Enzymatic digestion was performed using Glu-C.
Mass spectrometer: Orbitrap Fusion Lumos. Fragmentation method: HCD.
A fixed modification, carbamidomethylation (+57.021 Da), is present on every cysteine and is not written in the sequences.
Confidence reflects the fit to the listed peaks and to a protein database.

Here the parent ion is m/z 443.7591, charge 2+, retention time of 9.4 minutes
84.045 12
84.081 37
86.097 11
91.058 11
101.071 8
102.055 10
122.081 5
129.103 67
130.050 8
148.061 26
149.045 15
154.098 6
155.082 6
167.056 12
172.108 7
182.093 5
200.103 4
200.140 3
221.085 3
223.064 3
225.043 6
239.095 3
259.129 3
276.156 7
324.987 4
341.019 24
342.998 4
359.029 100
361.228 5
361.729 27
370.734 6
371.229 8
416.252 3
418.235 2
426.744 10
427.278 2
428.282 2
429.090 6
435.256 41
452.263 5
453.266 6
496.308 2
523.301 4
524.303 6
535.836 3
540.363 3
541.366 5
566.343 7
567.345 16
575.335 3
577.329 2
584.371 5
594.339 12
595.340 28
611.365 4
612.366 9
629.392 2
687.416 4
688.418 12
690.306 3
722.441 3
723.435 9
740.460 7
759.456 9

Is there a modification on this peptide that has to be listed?
No, nothing to report.

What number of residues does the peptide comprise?
8 amino acid residues.

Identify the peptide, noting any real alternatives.
QAIRAAKE
Chance of being right: 99%

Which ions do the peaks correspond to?
imm(K-NH3) = 84.081; y(1) = 148.061; imm(E-H2O) = 84.045; b(6)-NH3 = 594.339; imm(L/I) = 86.097; imm(E) = 102.055; y(1)-H2O = 130.050; a(1) = 101.071; a(2) = 172.108; y(2) = 276.156; b(7)-H2O^2 = 361.228; b(4)-NH3 = 452.263; b(2)-H2O = 182.093; b(6) = 611.365; y(6) = 687.416; b(5)-NH3 = 523.301; b(2) = 200.103; y(2)-NH3 = 259.129; y(4) = 418.235

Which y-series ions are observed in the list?
y1, y2, y4 and y6.

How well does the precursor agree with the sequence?
The calculated m/z equals 443.7589; accordingly, the error equals +0.5 ppm.

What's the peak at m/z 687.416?
At m/z 687.416: y(6), corresponding to the last 6 residues (IRAAKE), charge 1+.

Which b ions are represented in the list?
b2 and b6.